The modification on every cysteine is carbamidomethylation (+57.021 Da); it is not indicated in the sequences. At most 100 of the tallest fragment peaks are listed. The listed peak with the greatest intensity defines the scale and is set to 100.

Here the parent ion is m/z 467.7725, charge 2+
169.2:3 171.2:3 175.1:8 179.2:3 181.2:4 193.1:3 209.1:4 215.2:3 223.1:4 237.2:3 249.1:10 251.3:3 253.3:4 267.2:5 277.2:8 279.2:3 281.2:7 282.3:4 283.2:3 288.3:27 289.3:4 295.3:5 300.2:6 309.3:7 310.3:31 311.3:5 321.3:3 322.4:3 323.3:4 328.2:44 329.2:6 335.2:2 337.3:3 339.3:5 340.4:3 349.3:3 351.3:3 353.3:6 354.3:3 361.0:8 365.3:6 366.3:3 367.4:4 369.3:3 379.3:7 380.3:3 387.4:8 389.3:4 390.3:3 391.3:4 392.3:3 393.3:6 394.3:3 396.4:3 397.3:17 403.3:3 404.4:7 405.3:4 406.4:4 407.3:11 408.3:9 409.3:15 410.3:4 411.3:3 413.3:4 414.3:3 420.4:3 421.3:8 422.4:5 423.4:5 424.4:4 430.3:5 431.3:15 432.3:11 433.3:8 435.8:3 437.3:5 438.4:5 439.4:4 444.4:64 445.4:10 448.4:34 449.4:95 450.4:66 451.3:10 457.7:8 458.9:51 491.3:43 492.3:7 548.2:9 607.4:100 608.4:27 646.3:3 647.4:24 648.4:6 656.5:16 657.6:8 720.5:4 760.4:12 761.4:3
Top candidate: [Formyl]-VSIYGVIR (90%)
Theoretical neutral mass: 933.5284 Da | Share of listed intensity explained: 45% | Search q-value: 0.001 | Protein: Tenascin (TNC, P24821) | Protein positions: 1415-1422 | Organism: Homo sapiens
Explained peaks:
175.1 → y1
288.3 → y2
387.4 → y3
444.4 → y4
607.4 → y5
720.5 → y6
215.2 → b2
328.2 → b3
491.3 → b4
548.2 → b5
647.4 → b6
760.4 → b7
369.3 → y3-H2O
310.3 → b3-H2O
300.2 → a3
458.9 → prec-H2O++
445.4 → y4 M+1
492.3 → b4 M+1
608.4 → y5 M+1
648.4 → b6 M+1
761.4 → b7 M+1

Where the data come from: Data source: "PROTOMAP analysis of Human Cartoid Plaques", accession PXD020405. The sample comes from Homo sapiens. Sample details: material: carotid atherosclerotic plaque tissue; clinical group: carotid atherosclerosis; method: SDS-PAGE in-gel tryptic digest, label-free LC-MS/MS; fraction: gel band 1. Protein digestion was performed with trypsin. The fragmentation method was CID. Expect fragment mass errors of up to 0.5 m/z.